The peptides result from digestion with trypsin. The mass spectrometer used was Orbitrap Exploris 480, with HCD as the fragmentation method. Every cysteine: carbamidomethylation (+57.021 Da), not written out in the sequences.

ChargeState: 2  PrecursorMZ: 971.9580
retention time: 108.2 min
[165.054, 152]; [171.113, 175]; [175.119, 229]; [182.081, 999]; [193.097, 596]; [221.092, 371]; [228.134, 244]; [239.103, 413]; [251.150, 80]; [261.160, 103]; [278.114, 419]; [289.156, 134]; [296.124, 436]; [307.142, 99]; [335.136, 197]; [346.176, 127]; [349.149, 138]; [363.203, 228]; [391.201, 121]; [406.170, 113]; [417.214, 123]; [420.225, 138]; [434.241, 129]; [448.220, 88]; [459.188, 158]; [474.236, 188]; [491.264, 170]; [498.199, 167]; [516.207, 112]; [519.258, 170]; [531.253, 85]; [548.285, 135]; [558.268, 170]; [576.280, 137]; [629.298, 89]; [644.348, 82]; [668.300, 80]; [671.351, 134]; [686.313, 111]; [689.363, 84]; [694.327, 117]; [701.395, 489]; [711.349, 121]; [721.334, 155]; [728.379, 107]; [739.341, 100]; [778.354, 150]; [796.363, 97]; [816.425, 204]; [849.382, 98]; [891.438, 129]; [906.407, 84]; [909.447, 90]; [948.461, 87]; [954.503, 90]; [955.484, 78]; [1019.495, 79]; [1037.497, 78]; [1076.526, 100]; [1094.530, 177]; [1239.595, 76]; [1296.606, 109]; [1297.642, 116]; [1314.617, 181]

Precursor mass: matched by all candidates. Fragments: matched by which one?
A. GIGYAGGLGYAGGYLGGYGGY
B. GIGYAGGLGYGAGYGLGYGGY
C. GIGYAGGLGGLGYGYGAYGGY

(B)

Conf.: confident, 98%
Fragment ions: {"y1": 182.081, "y2": 239.103, "y3": 296.124, "y4": 459.188, "y5": 516.207, "y6": 629.298, "y7": 686.313, "y8": 849.382, "y9": 906.407, "b2": 171.113, "b3": 228.134, "b4": 391.201, "b6": 519.258, "b7": 576.280, "b8": 689.363, "b10": 909.447, "b12": 1037.497, "b13": 1094.530, "b15": 1314.617, "y2-18": 221.092, "y3-18": 278.114, "b7-18": 558.268, "b8-18": 671.351, "b9-18": 728.379, "b10-18": 891.438, "b11-18": 948.461, "b12-18": 1019.495, "b13-18": 1076.526, "b15-18": 1296.606, "a4": 363.203, "a6": 491.264, "a7": 548.285, "int GYGG": 335.136, "int GYAG": 349.149}